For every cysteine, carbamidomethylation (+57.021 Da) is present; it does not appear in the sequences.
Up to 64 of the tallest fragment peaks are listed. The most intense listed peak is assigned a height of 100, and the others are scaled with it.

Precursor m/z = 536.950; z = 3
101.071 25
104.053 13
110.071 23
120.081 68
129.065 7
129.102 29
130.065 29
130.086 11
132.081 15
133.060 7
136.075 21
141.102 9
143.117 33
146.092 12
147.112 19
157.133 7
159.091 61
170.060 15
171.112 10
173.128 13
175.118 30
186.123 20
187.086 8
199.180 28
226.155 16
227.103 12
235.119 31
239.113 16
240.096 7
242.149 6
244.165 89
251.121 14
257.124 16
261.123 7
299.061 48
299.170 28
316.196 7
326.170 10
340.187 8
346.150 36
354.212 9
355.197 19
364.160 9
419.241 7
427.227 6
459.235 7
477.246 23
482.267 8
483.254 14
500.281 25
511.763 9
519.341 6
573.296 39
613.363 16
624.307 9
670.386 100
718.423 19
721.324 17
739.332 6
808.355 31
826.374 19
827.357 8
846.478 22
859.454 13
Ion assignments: imm. Q at 101.071, imm. H at 110.071, imm. F at 120.081, y1-H2O at 129.102, y1-NH3 at 130.086, int. LG-CO at 143.117, y1 at 147.112, int. LG at 171.112, y2-H2O at 226.155, int. PE at 227.103, b2 at 235.119, int. IQ at 242.149, y2 at 244.165, int. QQ at 257.124, int. GIQ at 299.170, int. PEL at 340.187, b3-H2O at 346.150, y3-H2O at 354.212, y3-NH3 at 355.197, b3 at 364.160, int. GIQQ at 427.227, b4-H2O at 459.235, b4 at 477.246, y4-H2O at 482.267, y4-NH3 at 483.254, y4 at 500.281, y5 at 613.363, b5 at 624.307, y6 at 670.386, b6-H2O at 721.324, b6 at 739.332, b7-H2O at 808.355, b7 at 826.374
Proposed peptides:
1. HPELFDSLGIQQPK (99%)
Modifications: none
Formula: C73H113N19O22
Bonds covered: 11 of 13
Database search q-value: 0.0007
From protein: 26S proteasome regulatory subunit 8 homolog (DASC09_032430, A0AAV5QMB4)
Residues: 162-175
Precursor neutral mass: 1607.828 Da
Order not fixed by the main ion series: H1-P2

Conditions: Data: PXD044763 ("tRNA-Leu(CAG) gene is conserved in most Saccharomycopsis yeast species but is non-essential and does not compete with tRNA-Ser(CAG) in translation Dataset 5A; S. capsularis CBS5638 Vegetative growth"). The sample originates from Saccharomycopsis capsularis. Recorded for this sample: strain: CBS5638; material: cells; time: 3 days (vegetative growth); medium: YPD agar. The protease here was trypsin. Acquisition instrument: Q Exactive. The peak lists were processed by MaxQuant, which moves fragments of known charge to their 1+ m/z.